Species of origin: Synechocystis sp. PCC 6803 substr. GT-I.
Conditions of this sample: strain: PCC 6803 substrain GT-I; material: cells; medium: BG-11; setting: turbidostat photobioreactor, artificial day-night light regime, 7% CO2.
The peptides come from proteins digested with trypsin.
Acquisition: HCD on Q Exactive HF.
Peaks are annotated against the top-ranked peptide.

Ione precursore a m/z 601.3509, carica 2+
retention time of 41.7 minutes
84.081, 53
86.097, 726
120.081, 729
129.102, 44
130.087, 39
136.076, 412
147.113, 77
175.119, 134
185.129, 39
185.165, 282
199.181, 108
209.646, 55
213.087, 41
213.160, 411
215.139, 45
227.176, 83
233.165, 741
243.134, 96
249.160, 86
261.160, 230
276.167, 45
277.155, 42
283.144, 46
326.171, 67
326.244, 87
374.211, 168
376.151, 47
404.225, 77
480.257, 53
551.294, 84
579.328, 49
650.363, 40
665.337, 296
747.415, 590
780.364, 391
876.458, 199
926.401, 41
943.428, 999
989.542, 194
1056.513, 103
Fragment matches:
mz,ion
86.097,immonium L/I
747.415,y7
136.076,immonium Y
213.160,b2
185.165,a2
876.458,y8
989.542,y9
374.211,y7^2+
175.119,y1
199.181,int(LI-CO)
243.134,int(IE)
326.244,b3
227.176,int(LI)
480.257,y4
579.328,y5
215.139,int(IE-CO)
650.363,y6
Match: VLIEPAVAYAR
Reliability: near certain, 99%
Elemental formula: C56H92N14O15 | Calculated monoisotopic mass: 1200.6867 Da | Precursor mass error: +0.5 ppm | Intensity explained: 46% | From protein: Glutathione hydrolase proenzyme (ggt, P74181) | Position in protein: 131-141 | Organism: Synechocystis sp. | Neutral mass: 1200.687 Da